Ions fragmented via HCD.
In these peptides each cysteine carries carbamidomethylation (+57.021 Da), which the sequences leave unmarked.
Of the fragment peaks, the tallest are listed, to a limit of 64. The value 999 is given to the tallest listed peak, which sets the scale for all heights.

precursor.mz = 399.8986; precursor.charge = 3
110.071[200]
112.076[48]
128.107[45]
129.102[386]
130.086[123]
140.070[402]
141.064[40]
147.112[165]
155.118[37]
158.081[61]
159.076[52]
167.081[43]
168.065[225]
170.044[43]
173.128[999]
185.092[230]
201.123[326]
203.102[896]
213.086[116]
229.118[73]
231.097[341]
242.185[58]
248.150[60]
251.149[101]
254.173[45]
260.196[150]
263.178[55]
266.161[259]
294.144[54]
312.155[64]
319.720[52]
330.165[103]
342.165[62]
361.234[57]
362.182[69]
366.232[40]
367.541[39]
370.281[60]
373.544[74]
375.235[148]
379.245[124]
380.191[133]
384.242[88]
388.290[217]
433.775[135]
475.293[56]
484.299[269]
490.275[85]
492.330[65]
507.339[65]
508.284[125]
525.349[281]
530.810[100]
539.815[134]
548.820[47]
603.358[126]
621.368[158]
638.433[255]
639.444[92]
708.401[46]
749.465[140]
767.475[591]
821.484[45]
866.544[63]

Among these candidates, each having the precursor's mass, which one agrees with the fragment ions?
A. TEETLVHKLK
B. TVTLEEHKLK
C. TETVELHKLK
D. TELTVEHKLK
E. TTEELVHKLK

TETVELHKLK, candidate C. Ion matches (b and y): 8 for A, 7 for B, 14 for C, 8 for D and 9 for E.

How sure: high
Assigned peaks: immonium H (110.071); y1-H2O (129.102); y1-NH3 (130.086); y1 (147.112); TV-CO internal (173.128); TV internal (201.123); a2 (203.102); b2-H2O (213.086); VE internal (229.118); b2 (231.097); y2-H2O (242.185); LH internal (251.149); y2 (260.196); y4 2+ (263.178); HK internal (266.161); ETV-H2O internal (312.155); y5 2+ (319.720); ETV internal (330.165); ELH-H2O internal (362.182); y3-H2O (370.281); y6-H2O 2+ (375.235); LHK internal (379.245); ELH internal (380.191); y6 2+ (384.242); y3 (388.290); y7 2+ (433.775); y8-H2O 2+ (475.293); y8 2+ (484.299); LHKL internal (492.330); y4-H2O (507.339); ELHK internal (508.284); y4 (525.349); y9-H2O 2+ (539.815); y9 2+ (548.820); y5 (638.433); y6-H2O (749.465); y6 (767.475); y7 (866.544)